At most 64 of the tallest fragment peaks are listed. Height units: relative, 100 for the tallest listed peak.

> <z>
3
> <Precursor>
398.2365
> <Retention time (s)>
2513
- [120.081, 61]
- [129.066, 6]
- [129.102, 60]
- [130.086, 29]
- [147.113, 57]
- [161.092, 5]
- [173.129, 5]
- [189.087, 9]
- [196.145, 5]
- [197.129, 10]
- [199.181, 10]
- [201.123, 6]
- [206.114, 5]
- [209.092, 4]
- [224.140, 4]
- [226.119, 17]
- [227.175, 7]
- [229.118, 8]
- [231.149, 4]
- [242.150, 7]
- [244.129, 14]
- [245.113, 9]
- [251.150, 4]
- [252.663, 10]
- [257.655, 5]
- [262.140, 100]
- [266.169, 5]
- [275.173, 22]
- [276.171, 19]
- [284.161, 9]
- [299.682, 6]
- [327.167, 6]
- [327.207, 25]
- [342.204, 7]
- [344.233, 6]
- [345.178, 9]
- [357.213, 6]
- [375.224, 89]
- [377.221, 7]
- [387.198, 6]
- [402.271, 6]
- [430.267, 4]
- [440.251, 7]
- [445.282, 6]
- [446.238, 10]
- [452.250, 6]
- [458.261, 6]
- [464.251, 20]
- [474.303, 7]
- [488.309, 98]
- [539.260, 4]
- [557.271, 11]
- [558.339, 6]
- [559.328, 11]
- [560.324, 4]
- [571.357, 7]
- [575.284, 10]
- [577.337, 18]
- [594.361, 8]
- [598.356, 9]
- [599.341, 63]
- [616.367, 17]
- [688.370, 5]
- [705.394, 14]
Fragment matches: {"immonium F": 120.081, "y1-H2O+": 129.102, "y1-NH3+": 130.086, "y1+": 147.113, "int(TS-CO)": 161.092, "int(SL-CO)": 173.129, "int(TS)": 189.087, "int(IL-CO)": 199.181, "int(SL)": 201.123, "int(IL)": 227.175, "int(LD)": 229.118, "int(LQ)": 242.150, "y2-H2O+": 244.129, "y2-NH3+": 245.113, "y2+": 262.140, "b2+": 276.171, "y5-H2O++": 299.682, "int(ILD)": 342.204, "y3-H2O+": 357.213, "y3+": 375.224, "b3+": 377.221, "int(KTSL)": 430.267, "b4-H2O+": 446.238, "b4+": 464.251, "y4+": 488.309, "b5-H2O+": 559.328, "b5+": 577.337, "y5-H2O+": 598.356, "y5-NH3+": 599.341, "y5+": 616.367, "b6-NH3+": 688.370, "b6+": 705.394}
ID: FKTSLQILDK
Confidence in the match: 99%
Modified residues: none; Theoretical neutral mass: 1191.6863 Da; Mass error: +1.1 ppm; Bond coverage: 8 of 9; From protein: Ribitol-5-phosphate xylosyltransferase 1 (RXYLT1, Q9Y2B1); Neutral mass: 1191.688 Da

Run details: Sample origin: Homo sapiens. Digest: trypsin. Which fragmentation method? HCD.